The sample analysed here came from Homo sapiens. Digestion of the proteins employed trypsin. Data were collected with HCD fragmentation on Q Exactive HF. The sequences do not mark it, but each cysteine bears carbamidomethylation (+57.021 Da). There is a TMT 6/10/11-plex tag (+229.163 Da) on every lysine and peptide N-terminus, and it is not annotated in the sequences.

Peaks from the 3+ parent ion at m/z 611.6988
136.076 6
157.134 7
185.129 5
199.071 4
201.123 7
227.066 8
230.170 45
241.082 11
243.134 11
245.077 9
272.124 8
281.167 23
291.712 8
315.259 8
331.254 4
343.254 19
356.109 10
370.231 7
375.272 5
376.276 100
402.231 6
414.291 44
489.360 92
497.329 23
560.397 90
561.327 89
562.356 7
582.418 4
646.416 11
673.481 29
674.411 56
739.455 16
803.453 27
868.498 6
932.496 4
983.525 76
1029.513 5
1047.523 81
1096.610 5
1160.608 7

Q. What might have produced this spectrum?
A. LAM(ox)LEEDLLALK
Estimated probability: 99%

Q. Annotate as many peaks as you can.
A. {"157.134": "int LA-CO", "185.129": "int LA", "227.066": "int ED-H2O", "230.170": "cleaved tag", "243.134": "int LE", "245.077": "int ED", "315.259": "a1", "343.254": "b1", "376.276": "y1", "414.291": "b2", "489.360": "y2", "497.329": "b3-CH4SO", "560.397": "y3", "561.327": "b3", "646.416": "a4", "673.481": "y4", "674.411": "b4", "739.455": "b5-CH4SO", "803.453": "b5", "868.498": "b6-CH4SO", "932.496": "b6", "983.525": "b7-CH4SO", "1029.513": "b7-H2O", "1047.523": "b7", "1096.610": "b8-CH4SO", "1160.608": "b8"}